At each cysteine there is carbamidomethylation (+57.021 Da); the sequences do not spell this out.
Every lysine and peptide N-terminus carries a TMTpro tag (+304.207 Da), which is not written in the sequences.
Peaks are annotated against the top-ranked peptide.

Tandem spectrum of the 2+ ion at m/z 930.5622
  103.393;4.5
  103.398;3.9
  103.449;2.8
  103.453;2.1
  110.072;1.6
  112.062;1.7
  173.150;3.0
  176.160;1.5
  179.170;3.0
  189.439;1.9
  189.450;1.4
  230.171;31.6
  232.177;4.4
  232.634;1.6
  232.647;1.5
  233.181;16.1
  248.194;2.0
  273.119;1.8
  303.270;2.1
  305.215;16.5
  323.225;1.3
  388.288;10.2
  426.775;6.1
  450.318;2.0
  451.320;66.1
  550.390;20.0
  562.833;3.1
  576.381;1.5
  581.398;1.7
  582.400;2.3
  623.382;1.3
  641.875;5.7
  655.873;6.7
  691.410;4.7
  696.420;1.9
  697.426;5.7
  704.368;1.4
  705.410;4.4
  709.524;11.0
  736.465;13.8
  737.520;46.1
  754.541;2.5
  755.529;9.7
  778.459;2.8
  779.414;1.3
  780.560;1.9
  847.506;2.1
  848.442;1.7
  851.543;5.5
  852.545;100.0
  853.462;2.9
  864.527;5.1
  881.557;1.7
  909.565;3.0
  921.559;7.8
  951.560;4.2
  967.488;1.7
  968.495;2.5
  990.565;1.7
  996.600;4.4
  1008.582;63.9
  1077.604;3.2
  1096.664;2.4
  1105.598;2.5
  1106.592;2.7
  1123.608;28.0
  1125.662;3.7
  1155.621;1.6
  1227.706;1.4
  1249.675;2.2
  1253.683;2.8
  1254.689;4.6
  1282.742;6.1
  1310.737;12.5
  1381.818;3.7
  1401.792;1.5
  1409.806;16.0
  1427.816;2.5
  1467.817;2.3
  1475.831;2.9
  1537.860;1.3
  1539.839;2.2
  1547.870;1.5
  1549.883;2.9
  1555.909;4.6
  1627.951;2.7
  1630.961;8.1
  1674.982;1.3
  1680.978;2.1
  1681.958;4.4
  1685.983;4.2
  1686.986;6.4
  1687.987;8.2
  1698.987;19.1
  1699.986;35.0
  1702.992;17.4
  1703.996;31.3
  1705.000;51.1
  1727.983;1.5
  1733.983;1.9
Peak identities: 451.320 [y1 +K] | 550.390 [y2 +V] | 736.465 [y3 +W] | 864.527 [y4 +Q] | 951.560 [y5 +S] | 1008.582 [y6 +G] | 1123.608 [y7 +N[Deamidated]] | 737.520 [b1 +K] | 852.545 [b2 +N[Deamidated]] | 909.565 [b3 +G] | 996.600 [b4 +S] | 562.833 [b5^2+ +Q] | 1310.737 [b6 +W] | 655.873 [b6^2+] | 1409.806 [b7 +V] | 705.410 [b7^2+] | 847.506 [y4-17] | 990.565 [y6-18] | 1105.598 [y7-18] | 1106.592 [y7-17] | 709.524 [a1] | 1282.742 [a6] | 1381.818 [a7] | 921.559 [precursor-18^2+] | 273.119 [GSQ internal] | 305.215 [intact tag]
Rank 1: KN[Deamidated]GSQWVK - near certain, 99%
Formula: C66[13C]21H141N15[15N]6O22
Precursor mass error: +0.6 ppm
Cleavages seen: 7 of 7
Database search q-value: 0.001
Taxon: Homo sapiens
Measured neutral mass: 1859.110 Da
Order not shown by the fragments: none

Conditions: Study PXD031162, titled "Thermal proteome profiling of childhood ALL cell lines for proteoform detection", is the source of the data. Biological source: Homo sapiens. Sample conditions: material: cells; health: childhood B cell precursor acute lymphoblastic leukemia; extract: soluble protein after heat treatment; fraction: 55. enzyme=trypsin. MS2 spectra: HCD, acquired on Q Exactive HF.